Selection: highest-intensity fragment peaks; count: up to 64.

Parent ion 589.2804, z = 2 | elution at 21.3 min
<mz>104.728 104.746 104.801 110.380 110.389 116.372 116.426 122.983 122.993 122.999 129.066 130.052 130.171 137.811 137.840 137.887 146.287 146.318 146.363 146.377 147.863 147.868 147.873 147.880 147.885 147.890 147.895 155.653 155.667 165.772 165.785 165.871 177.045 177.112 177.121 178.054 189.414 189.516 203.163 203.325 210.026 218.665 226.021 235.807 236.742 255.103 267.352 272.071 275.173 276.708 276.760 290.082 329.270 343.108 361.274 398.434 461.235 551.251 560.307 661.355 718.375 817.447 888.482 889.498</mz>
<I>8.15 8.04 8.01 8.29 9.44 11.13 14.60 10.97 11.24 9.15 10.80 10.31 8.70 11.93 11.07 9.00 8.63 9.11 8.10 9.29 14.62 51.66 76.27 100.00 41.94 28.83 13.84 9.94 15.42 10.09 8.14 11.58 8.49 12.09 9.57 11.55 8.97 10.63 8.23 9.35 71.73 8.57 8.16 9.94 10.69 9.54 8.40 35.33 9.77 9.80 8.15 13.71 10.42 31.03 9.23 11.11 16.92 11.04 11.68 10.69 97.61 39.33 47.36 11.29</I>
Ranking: {"EC[Carbamidomethyl]AVGTVGEGAK": "99%"}
PTMs: carbamidomethylation on C2
Mass error: +1.5 ppm
Bonds covered: 7 of 11
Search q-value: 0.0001
Protein: Alanine racemase (alr, Q72DH4)
Protein positions: 58-69
Taxon: Nitratidesulfovibrio vulgaris
Order taken from the database: E1-C2, G8-E9, G10-K12
Peaks accounted for: y3 275.173; y5 461.235; y6 560.307; y7 661.355; y8 718.375; y9 817.447; y10 888.482; b2 290.082; b2-H2O 272.071; b3-H2O 343.108

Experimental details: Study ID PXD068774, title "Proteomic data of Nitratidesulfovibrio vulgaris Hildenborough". The specimen is from Nitratidesulfovibrio vulgaris str. Hildenborough. Experimental condition: strain: Hildenborough DSM 644; material: whole cell pellet; treatment: no sulfamethoxazole; dose: 0 µM; medium: hydrogen, acetate, sulfate; time: day 31, late stationary phase; extract: tryptic digest of crude extract. Digestion: trypsin. Note that the data were acquired on Orbitrap Fusion with HCD fragmentation.